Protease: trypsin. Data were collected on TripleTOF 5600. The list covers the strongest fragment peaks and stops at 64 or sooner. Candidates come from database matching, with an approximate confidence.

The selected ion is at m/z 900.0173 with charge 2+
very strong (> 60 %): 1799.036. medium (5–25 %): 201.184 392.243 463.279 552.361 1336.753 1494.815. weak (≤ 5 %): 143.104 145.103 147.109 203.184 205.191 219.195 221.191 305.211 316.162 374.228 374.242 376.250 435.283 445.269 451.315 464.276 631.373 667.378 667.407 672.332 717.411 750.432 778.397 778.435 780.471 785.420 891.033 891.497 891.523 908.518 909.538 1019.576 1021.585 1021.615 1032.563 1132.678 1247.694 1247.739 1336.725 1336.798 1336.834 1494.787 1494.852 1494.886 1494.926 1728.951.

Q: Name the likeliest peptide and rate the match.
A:
1) [+304.2054]-SAPAFIQLDTK[+304.2054] [99%]

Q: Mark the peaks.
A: 451.315: y1 +K[+304.2054], 552.361: y2 +T, 667.378: y3 +D, 780.471: y4 +L, 908.518: y5 +Q, 1021.615: y6 +I, 1336.753: y9 +PAF, 392.243: b1 +[+304.2054]-S, 463.279: b2 +A, 631.373: b4 +PA, 778.435: b5 +F, 891.523: b6 +I, 1019.576: b7 +Q, 1132.678: b8 +L, 1247.694: b9 +D, 891.497: y5-NH3, 445.269: b2-H2O, 435.283: a2, 891.033: precursor-H2O(2+), 1799.036: precursor, 316.162: int(PAF), 305.211: cleaved tag

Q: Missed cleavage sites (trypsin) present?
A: No, none.